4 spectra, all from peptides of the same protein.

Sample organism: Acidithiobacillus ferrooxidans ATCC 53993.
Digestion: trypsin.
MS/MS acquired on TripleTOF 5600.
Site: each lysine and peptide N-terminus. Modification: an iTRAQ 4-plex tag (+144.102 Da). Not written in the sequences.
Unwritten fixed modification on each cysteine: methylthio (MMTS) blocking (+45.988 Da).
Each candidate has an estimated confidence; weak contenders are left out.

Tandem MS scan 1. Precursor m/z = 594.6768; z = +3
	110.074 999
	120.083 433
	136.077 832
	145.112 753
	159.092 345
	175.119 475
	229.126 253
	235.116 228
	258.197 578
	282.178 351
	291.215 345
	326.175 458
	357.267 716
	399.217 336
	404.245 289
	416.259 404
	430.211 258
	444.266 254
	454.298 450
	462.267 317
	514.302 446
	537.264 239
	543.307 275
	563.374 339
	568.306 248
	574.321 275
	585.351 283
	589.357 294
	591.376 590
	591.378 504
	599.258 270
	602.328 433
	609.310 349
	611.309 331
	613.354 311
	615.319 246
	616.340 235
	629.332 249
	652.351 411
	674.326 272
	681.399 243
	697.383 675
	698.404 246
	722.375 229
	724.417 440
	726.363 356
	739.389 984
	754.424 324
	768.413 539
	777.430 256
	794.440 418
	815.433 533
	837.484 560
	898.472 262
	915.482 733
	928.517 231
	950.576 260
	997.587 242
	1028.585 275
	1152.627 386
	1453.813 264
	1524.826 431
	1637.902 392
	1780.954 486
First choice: LVPHYLFAANLHSR (confidence 99%)
Marked peaks:
	110.074 999 [Imm-H]
	120.083 433 [Imm-F]
	136.077 832 [Imm-Y]
	145.112 753 [?]
	159.092 345 [?]
	175.119 475 [y1]
	229.126 253 [?]
	235.116 228 [?]
	258.197 578 [b1]
	282.178 351 [?]
	291.215 345 [?]
	326.175 458 [?]
	357.267 716 [b2]
	399.217 336 [y3]
	404.245 289 [?]
	416.259 404 [?]
	430.211 258 [?]
	444.266 254 [?]
	454.298 450 [?]
	462.267 317 [?]
	514.302 446 [?]
	537.264 239 [?]
	543.307 275 [b8 2+]
	563.374 339 [?]
	568.306 248 [?]
	574.321 275 [?]
	585.351 283 [?]
	589.357 294 [?]
	591.376 590 [b4]
	591.378 504 [?]
	599.258 270 [?]
	602.328 433 [?]
	609.310 349 [y5-NH3]
	611.309 331 [?]
	613.354 311 [?]
	615.319 246 [?]
	616.340 235 [?]
	629.332 249 [?]
	652.351 411 [?]
	674.326 272 [?]
	681.399 243 [?]
	697.383 675 [y6]
	698.404 246 [?]
	722.375 229 [?]
	724.417 440 [?]
	726.363 356 [?]
	739.389 984 [?]
	754.424 324 [b5]
	768.413 539 [y7]
	777.430 256 [?]
	794.440 418 [?]
	815.433 533 [?]
	837.484 560 [?]
	898.472 262 [?]
	915.482 733 [y8]
	928.517 231 [?]
	950.576 260 [?]
	997.587 242 [?]
	1028.585 275 [?]
	1152.627 386 [?]
	1453.813 264 [?]
	1524.826 431 [y13]
	1637.902 392 [?]
	1780.954 486 [?]

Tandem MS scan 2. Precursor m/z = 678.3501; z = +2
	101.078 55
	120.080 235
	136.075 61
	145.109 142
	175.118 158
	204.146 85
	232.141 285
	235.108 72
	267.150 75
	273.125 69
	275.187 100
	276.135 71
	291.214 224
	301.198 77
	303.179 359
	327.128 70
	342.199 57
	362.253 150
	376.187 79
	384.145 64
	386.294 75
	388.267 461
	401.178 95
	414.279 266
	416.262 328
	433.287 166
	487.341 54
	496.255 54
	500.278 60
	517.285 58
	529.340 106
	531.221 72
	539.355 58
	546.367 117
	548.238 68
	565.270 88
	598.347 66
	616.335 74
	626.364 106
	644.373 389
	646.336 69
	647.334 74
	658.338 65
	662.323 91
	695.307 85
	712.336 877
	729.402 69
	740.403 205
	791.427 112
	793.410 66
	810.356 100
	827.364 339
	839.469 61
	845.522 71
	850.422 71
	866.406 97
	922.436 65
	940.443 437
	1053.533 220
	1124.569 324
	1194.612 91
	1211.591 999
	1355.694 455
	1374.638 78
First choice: SAILDFFQDR (confidence 99%)
Marked peaks:
	101.078 55 [?]
	120.080 235 [Imm-F]
	136.075 61 [?]
	145.109 142 [intact tag]
	175.118 158 [y1]
	204.146 85 [a1]
	232.141 285 [b1]
	235.108 72 [?]
	267.150 75 [?]
	273.125 69 [?]
	275.187 100 [a2]
	276.135 71 [int. FQ]
	291.214 224 [?]
	301.198 77 [?]
	303.179 359 [b2]
	327.128 70 [?]
	342.199 57 [int. ILD]
	362.253 150 [?]
	376.187 79 [int. LDF]
	384.145 64 [?]
	386.294 75 [?]
	388.267 461 [a3]
	401.178 95 [y3-NH3]
	414.279 266 [?]
	416.262 328 [b3]
	433.287 166 [?]
	487.341 54 [?]
	496.255 54 [?]
	500.278 60 [?]
	517.285 58 [?]
	529.340 106 [b4]
	531.221 72 [?]
	539.355 58 [?]
	546.367 117 [?]
	548.238 68 [y4-NH3]
	565.270 88 [y4]
	598.347 66 [?]
	616.335 74 [?]
	626.364 106 [b5-H2O]
	644.373 389 [b5]
	646.336 69 [?]
	647.334 74 [?]
	658.338 65 [?]
	662.323 91 [?]
	695.307 85 [y5-NH3]
	712.336 877 [y5]
	729.402 69 [?]
	740.403 205 [?]
	791.427 112 [b6]
	793.410 66 [?]
	810.356 100 [?]
	827.364 339 [y6]
	839.469 61 [?]
	845.522 71 [?]
	850.422 71 [?]
	866.406 97 [?]
	922.436 65 [y7-H2O]
	940.443 437 [y7]
	1053.533 220 [y8]
	1124.569 324 [y9]
	1194.612 91 [?]
	1211.591 999 [?]
	1355.694 455 [precursor]
	1374.638 78 [?]

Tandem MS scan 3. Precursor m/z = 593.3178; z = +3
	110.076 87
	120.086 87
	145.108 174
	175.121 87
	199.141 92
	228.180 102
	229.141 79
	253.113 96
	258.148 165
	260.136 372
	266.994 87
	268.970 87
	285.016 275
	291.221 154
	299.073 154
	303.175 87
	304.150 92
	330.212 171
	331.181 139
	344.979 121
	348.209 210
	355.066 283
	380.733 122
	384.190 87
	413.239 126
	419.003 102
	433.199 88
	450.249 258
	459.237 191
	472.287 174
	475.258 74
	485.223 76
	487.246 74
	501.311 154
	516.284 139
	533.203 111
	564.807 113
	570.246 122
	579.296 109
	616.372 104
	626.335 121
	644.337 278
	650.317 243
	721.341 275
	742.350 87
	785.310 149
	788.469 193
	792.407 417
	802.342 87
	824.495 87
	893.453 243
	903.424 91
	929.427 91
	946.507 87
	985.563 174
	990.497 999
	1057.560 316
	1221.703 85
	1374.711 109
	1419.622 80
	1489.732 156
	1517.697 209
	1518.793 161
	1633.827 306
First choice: DAQGKPTAAAEGFAR (confidence 99%)
Marked peaks:
	110.076 87 [?]
	120.086 87 [?]
	145.108 174 [?]
	175.121 87 [y1]
	199.141 92 [?]
	228.180 102 [?]
	229.141 79 [?]
	253.113 96 [?]
	258.148 165 [?]
	260.136 372 [b1]
	266.994 87 [?]
	268.970 87 [?]
	285.016 275 [?]
	291.221 154 [?]
	299.073 154 [?]
	303.175 87 [a2]
	304.150 92 [?]
	330.212 171 [?]
	331.181 139 [b2]
	344.979 121 [?]
	348.209 210 [?]
	355.066 283 [?]
	380.733 122 [?]
	384.190 87 [?]
	413.239 126 [?]
	419.003 102 [?]
	433.199 88 [?]
	450.249 258 [y4]
	459.237 191 [b3]
	472.287 174 [?]
	475.258 74 [?]
	485.223 76 [?]
	487.246 74 [y10-NH3 2+]
	501.311 154 [?]
	516.284 139 [?]
	533.203 111 [?]
	564.807 113 [b9 2+]
	570.246 122 [?]
	579.296 109 [y5]
	616.372 104 [?]
	626.335 121 [?]
	644.337 278 [?]
	650.317 243 [y6]
	721.341 275 [?]
	742.350 87 [?]
	785.310 149 [?]
	788.469 193 [b5]
	792.407 417 [y8]
	802.342 87 [?]
	824.495 87 [?]
	893.453 243 [y9]
	903.424 91 [?]
	929.427 91 [?]
	946.507 87 [?]
	985.563 174 [?]
	990.497 999 [y10]
	1057.560 316 [?]
	1221.703 85 [?]
	1374.711 109 [?]
	1419.622 80 [?]
	1489.732 156 [?]
	1517.697 209 [?]
	1518.793 161 [y14]
	1633.827 306 [?]

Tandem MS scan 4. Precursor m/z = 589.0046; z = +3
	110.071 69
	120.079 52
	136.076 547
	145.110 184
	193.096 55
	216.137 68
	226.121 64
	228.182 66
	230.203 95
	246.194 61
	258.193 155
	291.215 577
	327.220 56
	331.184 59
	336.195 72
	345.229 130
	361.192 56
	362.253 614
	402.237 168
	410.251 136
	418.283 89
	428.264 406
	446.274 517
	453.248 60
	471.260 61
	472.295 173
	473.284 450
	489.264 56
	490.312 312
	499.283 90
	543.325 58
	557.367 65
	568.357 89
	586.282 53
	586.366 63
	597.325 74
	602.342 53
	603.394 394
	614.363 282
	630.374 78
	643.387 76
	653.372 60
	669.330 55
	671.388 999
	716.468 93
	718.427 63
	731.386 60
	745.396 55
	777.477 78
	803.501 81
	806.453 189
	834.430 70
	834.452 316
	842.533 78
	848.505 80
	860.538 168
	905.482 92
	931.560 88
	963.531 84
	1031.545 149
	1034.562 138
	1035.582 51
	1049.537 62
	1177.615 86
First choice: ISTPAGYAGSLLQAK (confidence 99%)
Marked peaks:
	110.071 69 [?]
	120.079 52 [?]
	136.076 547 [Imm-Y]
	145.110 184 [intact tag]
	193.096 55 [?]
	216.137 68 [?]
	226.121 64 [int. PAG]
	228.182 66 [?]
	230.203 95 [a1]
	246.194 61 [?]
	258.193 155 [b1]
	291.215 577 [y1]
	327.220 56 [b2-H2O]
	331.184 59 [?]
	336.195 72 [?]
	345.229 130 [b2]
	361.192 56 [?]
	362.253 614 [y2]
	402.237 168 [?]
	410.251 136 [?]
	418.283 89 [a3]
	428.264 406 [b3-H2O]
	446.274 517 [b3]
	453.248 60 [?]
	471.260 61 [?]
	472.295 173 [?]
	473.284 450 [y3-NH3]
	489.264 56 [?]
	490.312 312 [y3]
	499.283 90 [?]
	543.325 58 [b4]
	557.367 65 [?]
	568.357 89 [?]
	586.282 53 [?]
	586.366 63 [y4-NH3]
	597.325 74 [?]
	602.342 53 [?]
	603.394 394 [y4]
	614.363 282 [b5]
	630.374 78 [?]
	643.387 76 [a6]
	653.372 60 [b6-H2O]
	669.330 55 [?]
	671.388 999 [b6]
	716.468 93 [y5]
	718.427 63 [?]
	731.386 60 [?]
	745.396 55 [?]
	777.477 78 [?]
	803.501 81 [y6]
	806.453 189 [a7]
	834.430 70 [?]
	834.452 316 [b7]
	842.533 78 [y7-H2O]
	848.505 80 [?]
	860.538 168 [y7]
	905.482 92 [b8]
	931.560 88 [y8]
	963.531 84 [?]
	1031.545 149 [b10-H2O]
	1034.562 138 [?]
	1035.582 51 [?]
	1049.537 62 [b10]
	1177.615 86 [?]

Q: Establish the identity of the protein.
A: Glycine--tRNA ligase beta subunit (glyS, B5EMS4).

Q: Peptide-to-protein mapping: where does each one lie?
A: DAQGKPTAAAEGFAR (83-97), ISTPAGYAGSLLQAK (200-214), LVPHYLFAANLHSR (297-310), SAILDFFQDR (524-533).

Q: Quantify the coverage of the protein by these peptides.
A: 54 out of 694 residues (8%).